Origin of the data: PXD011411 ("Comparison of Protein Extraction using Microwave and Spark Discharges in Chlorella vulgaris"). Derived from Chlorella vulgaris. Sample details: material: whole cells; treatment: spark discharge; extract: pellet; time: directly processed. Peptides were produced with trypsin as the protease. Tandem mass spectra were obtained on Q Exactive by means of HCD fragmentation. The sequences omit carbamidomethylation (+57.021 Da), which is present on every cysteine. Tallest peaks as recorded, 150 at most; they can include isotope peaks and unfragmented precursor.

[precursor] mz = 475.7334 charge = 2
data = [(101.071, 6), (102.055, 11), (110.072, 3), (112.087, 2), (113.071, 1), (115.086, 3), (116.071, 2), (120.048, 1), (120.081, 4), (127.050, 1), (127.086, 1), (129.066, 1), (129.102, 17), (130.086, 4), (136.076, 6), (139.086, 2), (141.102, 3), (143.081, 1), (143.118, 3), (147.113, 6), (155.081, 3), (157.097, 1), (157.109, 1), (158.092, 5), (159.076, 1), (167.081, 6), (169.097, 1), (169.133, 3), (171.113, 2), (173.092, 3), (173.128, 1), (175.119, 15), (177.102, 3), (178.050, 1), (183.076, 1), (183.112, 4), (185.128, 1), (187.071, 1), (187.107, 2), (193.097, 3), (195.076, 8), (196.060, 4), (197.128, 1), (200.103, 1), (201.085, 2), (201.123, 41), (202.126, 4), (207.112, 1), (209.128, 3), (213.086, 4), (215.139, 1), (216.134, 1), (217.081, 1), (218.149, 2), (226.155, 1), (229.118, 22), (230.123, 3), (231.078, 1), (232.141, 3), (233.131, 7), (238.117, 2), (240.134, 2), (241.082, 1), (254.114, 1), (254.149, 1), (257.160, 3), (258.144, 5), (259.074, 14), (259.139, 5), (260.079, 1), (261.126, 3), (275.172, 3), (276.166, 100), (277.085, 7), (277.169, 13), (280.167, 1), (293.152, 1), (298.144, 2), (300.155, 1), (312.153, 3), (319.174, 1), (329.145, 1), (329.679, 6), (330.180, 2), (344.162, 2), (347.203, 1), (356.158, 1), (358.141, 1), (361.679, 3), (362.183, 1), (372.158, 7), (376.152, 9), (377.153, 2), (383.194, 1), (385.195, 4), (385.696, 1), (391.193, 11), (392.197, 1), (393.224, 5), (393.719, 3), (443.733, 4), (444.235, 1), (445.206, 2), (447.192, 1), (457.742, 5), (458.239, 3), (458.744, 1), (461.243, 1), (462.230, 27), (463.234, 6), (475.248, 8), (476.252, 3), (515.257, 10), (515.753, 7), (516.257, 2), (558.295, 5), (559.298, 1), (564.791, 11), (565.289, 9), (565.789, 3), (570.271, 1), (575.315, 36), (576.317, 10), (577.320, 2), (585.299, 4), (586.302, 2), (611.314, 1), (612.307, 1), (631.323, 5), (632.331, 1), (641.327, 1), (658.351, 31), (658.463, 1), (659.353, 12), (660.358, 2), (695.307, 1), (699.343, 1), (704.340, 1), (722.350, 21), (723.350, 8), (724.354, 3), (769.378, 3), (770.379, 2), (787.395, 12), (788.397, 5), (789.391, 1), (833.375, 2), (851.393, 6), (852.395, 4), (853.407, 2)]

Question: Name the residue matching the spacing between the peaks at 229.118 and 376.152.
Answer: Measured gap 147.034 versus residue mass 147.035: a match to methionine (M) with oxidation.

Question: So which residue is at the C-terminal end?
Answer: R (arginine).

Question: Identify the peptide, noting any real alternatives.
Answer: VEM[Oxidation]LADTR (0.99)

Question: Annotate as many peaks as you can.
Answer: 175.12 y1, 276.17 y2, 391.19 y3, 462.23 y4, 575.32 y5, 722.35 y6, 361.68 y6²⁺, 851.39 y7, 229.12 b2, 376.15 b3, 157.11 y1-H2O, 158.09 y1-NH3, 259.14 y2-NH3, 445.21 y4-NH3, 658.35 y6-CH4SO, 704.34 y6-H2O, 329.68 y6-CH4SO²⁺, 787.40 y7-CH4SO, 833.38 y7-H2O, 312.15 b3-CH4SO, 358.14 b3-H2O, 201.12 a2, 443.73 precursor-CH4SO²⁺, 159.08 internal-AD-CO, 185.13 internal-LA, 187.07 internal-AD, 217.08 internal-DT, 233.13 internal-M[Oxidation]L-CO, 259.07 internal-EM[Oxidation]-H2O, 261.13 internal-M[Oxidation]L, 277.09 internal-EM[Oxidation], 300.16 internal-LAD, 447.19 internal-M[Oxidation]LAD, 102.06 imm. E, 112.09 imm. R-NH3, 202.13 a2 iso1, 230.12 b2 iso1, 260.08 internal-EM[Oxidation]-H2O iso1, 277.17 y2 iso1, 330.18 y6-CH4SO²⁺ iso1, 362.18 y6²⁺ iso1, 377.15 b3 iso1, 392.20 y3 iso1, 444.24 precursor-CH4SO²⁺ iso1, 463.23 y4 iso1, 576.32 y5 iso1, 577.32 y5 iso2, 659.35 y6-CH4SO iso1, 660.36 y6-CH4SO iso2, 723.35 y6 iso1, 724.35 y6 iso2, 788.40 y7-CH4SO iso1, 852.40 y7 iso1, 853.41 y7 iso2

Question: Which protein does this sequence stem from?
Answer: Glutaredoxin-dependent peroxiredoxin (D9Q98_004694, A0A9D4TQE6), residues 99 to 106.

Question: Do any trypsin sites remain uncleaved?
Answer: No, none.

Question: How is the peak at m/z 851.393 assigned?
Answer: m/z 851.393 is assigned as y7, that is, the last 7 residues (EMLADTR), charge 1+.

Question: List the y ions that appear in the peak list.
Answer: y1, y2, y3, y4, y5, y6 and y7.